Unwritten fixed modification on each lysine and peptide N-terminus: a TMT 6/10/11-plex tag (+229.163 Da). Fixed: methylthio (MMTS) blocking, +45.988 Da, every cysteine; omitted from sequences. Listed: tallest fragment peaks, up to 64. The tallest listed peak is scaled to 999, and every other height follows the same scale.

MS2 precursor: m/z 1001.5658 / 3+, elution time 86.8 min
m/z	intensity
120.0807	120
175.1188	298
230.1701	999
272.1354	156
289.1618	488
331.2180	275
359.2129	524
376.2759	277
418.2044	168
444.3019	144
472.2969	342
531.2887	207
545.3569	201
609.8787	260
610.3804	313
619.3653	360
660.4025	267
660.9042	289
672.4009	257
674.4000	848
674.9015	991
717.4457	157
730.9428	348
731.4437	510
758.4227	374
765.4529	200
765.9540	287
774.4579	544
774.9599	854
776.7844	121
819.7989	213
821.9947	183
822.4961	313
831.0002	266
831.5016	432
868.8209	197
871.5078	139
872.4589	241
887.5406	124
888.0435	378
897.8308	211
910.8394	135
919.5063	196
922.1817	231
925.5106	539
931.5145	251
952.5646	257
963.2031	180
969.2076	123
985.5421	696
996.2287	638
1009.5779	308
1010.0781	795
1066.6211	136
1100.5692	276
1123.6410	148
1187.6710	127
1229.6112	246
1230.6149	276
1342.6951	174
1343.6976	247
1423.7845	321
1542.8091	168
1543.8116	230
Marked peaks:
| m/z | ion |
|---|---|
| 230.1701 | tag ion |
| 674.9015 | b7++ 13C |
| 774.9599 | b9++ 13C |
| 674.4000 | b7++ |
| 985.5421 | y8 |
| 774.4579 | b9++ |
| 359.2129 | b1 |
| 731.4437 | b8++ 13C |
| 289.1618 | y2 |
| 831.5016 | b10++ 13C |
| 758.4227 | y6 |
| 619.3653 | b3 |
| 730.9428 | b8++ |
| 472.2969 | b2 |
| 610.3804 | b6++ 13C |
| 822.4961 | b10-H2O++ 13C |
| 1009.5779 | b13++ |
| 175.1188 | y1 |
| 765.9540 | b9-H2O++ 13C |
| 1230.6149 | y10 13C |
| 1100.5692 | y9 |
| 331.2180 | a1 |
| 831.0002 | b10++ |
| 609.8787 | b6++ |
| 1343.6976 | y11 13C |
| 1229.6112 | y10 |
| 872.4589 | y7 |
| 1543.8116 | y13 13C |
| 531.2887 | y4 |
| 545.3569 | b5++ |
| 765.4529 | b9-H2O++ |
| 821.9947 | b10-H2O++ |
| 1342.6951 | y11 |
| 1542.8091 | y13 |
| 418.2044 | y3 |
| 272.1354 | y2-NH3 |
| 444.3019 | a2 |
| 887.5406 | b11++ |
| 120.0807 | F immonium |
Matches:
1. ELFLKEEISLLEDLNQVIENR (prob. 0.99)
Modified residues: only the fixed ones
Elemental formula: C129[13C]8H226N30[15N]2O42
Calculated mass: 3001.6741 Da
Error: +0.5 ppm
Explained intensity: 68%
Cleavages seen: 18 of 20
From protein: Sarcalumenin (Srl, Q7TQ48)
Measured neutral mass: 3001.676 Da
Order not fixed by the main ion series: L4-K5, Q16-V17

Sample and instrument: Source organism: Mus musculus. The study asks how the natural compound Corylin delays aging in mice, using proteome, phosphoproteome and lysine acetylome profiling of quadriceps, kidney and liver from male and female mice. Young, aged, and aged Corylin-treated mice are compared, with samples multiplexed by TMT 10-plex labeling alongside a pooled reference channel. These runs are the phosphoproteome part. The sample: strain: C57BL/6J; material: quadriceps muscle; extract: TiO2 phosphopeptide enrichment (acetyl-lysine flow-through); sex: male; mixed groups: young, aged, aged + Corylin, pooled reference. Digestion protease: trypsin. Measured on Orbitrap Fusion Lumos.